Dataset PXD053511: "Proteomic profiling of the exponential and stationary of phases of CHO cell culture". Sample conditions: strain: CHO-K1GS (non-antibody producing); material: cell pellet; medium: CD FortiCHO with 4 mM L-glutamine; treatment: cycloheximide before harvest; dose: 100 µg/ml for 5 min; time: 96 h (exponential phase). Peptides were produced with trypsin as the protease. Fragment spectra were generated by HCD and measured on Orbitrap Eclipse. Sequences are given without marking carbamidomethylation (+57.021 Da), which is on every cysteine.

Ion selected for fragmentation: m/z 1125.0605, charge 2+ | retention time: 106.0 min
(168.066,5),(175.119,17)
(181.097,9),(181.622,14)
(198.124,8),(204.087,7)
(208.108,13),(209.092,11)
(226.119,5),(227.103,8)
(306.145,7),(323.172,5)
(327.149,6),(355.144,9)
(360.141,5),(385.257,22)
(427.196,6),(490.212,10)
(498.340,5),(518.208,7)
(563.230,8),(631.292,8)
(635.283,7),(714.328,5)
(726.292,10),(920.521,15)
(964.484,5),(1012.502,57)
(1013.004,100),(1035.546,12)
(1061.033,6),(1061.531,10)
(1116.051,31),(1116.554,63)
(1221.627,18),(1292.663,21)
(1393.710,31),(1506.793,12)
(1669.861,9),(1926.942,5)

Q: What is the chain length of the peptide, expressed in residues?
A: 19 residues in total.

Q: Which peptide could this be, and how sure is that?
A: QPPPCYLTAWDSSTFLPLR
Match probability: 99%

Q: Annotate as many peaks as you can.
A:
ion	m/z
y17²⁺ M+1	1013.004
parent-NH3²⁺	1116.554
y17²⁺	1012.502
y12	1393.710
parent-H2O²⁺	1116.051
y3	385.257
y11	1292.663
y10	1221.627
y1	175.119
y8	920.521
b2-H2O	208.108
y13	1506.793
y9	1035.546
b2-NH3	209.092
y18²⁺ M+1	1061.531
b6-NH3	726.292
int(PPC)	355.144
y14	1669.861
a2	198.124
b5-NH3	563.230
int(PPCYL)	631.292
int(PCYLT)	635.283
b3-NH3	306.145
int(PPCY)	518.208
y18²⁺	1061.033
y16	1926.942
y4	498.340
b2	226.119
b3	323.172

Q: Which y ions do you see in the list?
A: y1, y3, y4, y8, y9, y10, y11, y12, y13, y14, y16, y17 and y18.

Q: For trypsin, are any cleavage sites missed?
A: No, none.

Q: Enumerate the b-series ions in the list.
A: b2 and b3.

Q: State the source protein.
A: Prolactin regulatory element-binding protein (Preb, G3GXS8), residues 276 to 294.